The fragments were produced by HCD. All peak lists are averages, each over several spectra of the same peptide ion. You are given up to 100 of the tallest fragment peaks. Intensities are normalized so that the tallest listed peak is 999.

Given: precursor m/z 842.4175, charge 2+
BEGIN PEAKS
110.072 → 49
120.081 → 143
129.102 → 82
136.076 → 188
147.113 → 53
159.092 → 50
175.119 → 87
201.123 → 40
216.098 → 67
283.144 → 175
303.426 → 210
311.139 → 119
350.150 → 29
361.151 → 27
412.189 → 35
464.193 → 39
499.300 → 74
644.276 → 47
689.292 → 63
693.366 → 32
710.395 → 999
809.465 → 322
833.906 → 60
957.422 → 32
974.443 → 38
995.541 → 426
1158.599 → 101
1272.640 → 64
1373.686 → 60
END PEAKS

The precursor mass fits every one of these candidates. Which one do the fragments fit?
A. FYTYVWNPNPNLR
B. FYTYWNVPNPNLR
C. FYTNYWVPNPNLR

Best fit: C

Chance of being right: 0.99
Fragment ions:
120.081	F immonium
136.076	Y immonium
159.092	W immonium
175.119	y1
216.098	internal TN
283.144	a2
311.139	b2
350.150	internal YW
412.189	b3
464.193	internal NYW
499.300	y4
689.292	b5
693.366	y6-NH3
710.395	y6
809.465	y7
833.906	prec-NH3(2+)
957.422	b7-NH3
974.443	b7
995.541	y8
1158.599	y9
1272.640	y10
1373.686	y11